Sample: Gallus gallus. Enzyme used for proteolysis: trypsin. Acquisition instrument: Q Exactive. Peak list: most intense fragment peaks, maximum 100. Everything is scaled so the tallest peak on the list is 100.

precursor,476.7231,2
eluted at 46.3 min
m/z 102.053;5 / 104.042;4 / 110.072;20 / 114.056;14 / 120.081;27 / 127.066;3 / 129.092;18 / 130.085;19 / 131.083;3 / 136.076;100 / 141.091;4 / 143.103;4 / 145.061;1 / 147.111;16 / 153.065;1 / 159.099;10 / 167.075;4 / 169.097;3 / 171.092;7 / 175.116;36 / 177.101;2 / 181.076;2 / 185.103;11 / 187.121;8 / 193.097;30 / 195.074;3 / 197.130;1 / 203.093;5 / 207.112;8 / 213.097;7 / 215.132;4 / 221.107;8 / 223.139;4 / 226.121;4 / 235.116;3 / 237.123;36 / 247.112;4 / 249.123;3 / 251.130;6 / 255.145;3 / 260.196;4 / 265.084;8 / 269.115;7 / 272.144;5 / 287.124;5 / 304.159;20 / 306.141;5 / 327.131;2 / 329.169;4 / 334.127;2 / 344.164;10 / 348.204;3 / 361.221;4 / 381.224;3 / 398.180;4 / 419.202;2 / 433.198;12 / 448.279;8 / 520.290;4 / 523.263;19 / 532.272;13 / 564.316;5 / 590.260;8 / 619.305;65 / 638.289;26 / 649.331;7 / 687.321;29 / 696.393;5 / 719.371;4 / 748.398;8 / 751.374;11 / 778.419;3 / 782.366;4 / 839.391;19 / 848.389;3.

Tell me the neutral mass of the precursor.
In daltons, 951.432, from (m/z − 1.00728) × 2.

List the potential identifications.
(ac)-AGYSVEER
Confidence in the match: confident, 99%
Other candidates: none found

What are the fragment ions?
114.06 (b1) | 136.08 (imm(Y)) | 153.07 (b2-H2O) | 175.12 (y1) | 304.16 (y2) | 306.14 (a3) | 433.20 (y3) | 532.27 (y4) | 619.31 (y5) | 782.37 (y6) | 839.39 (y7)

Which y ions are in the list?
y1, y2, y3, y4, y5, y6 and y7.

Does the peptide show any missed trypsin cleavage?
Zero.

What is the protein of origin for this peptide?
inorganic diphosphatase (PPA1, A0A8V0ZLD1), residues 2 to 9.